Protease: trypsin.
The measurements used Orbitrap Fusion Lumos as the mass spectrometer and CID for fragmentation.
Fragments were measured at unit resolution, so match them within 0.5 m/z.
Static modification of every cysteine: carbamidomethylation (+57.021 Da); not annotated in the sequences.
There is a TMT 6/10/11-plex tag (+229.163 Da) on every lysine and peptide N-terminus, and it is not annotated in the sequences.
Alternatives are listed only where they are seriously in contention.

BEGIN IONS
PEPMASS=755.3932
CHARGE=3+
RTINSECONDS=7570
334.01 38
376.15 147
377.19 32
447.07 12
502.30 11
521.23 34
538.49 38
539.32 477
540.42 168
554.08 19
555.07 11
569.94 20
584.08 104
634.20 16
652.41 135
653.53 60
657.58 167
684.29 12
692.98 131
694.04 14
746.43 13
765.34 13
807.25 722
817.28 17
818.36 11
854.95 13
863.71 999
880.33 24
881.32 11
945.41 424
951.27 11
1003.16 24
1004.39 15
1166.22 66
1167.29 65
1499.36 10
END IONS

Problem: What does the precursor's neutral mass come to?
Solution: That works out to 2263.158 Da: (m/z − 1.00728) × 3.

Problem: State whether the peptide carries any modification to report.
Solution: None to report.

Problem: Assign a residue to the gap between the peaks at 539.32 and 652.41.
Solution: A gap of 113.09 fits leucine or isoleucine (L/I), residue mass 113.08.

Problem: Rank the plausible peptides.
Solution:
- CAQDLEGYFADLLYK [0.99]

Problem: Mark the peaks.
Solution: y1 at 376.15, y2 at 539.32, y3 at 652.41, y5 at 880.33, b5 at 817.28, b7 at 1003.16, b8 at 1166.22, b8(2+) at 584.08, b9(2+) at 657.58, b10(2+) at 692.98, b12(2+) at 807.25, b13(2+) at 863.71, b14(2+) at 945.41, y2-18 at 521.23, y1+i at 377.19, y2+i at 540.42, y3+i at 653.53, b5+i at 818.36, y5+i at 881.32

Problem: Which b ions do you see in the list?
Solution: b5, b7, b8, b9, b10, b12, b13 and b14.

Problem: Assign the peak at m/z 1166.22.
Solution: m/z 1166.22 corresponds to b8, i.e. the first 8 residues (CAQDLEGY), charge 1+.

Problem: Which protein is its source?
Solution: Annexin A13 (Anxa13, Q99JG3), residues 243 to 257.